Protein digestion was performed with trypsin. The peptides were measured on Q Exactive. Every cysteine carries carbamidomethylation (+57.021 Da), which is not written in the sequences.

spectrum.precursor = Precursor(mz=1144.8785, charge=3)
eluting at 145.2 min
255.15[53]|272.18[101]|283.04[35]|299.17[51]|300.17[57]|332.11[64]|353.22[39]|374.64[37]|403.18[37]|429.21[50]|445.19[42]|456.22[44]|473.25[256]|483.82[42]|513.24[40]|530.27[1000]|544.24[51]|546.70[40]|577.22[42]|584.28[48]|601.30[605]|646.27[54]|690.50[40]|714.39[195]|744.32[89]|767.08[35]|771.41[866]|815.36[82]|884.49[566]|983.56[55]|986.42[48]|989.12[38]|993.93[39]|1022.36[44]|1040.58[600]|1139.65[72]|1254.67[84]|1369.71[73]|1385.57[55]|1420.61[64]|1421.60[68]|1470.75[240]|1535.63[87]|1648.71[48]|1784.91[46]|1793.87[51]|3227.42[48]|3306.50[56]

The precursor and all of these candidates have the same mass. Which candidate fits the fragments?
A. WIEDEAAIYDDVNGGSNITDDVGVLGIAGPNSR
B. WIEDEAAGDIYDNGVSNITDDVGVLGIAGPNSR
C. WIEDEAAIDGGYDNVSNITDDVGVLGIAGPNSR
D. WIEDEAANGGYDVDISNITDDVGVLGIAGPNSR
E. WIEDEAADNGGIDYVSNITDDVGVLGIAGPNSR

D, i.e. WIEDEAANGGYDVDISNITDDVGVLGIAGPNSR. Ion types: b and y; matched: 20 for A, 19 for B, 19 for C, 22 for D and 19 for E.

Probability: 0.99
Assigned peaks:
272.18: a2
299.17: internal GIAG
300.17: b2
332.11: internal TDD
429.21: b3
445.19: internal ITDD
456.22: y4-17
473.25: y4
513.24: y5-17
530.27: y5
544.24: b4
584.28: y6-17
601.30: y6
714.39: y7
744.32: b6
771.41: y8
815.36: b7
884.49: y9
983.56: y10
986.42: b9
1040.58: y11
1139.65: y12
1254.67: y13
1369.71: y14
1420.61: b13
1421.60: b13 13C
1470.75: y15
1535.63: b14
1648.71: b15
1784.91: y18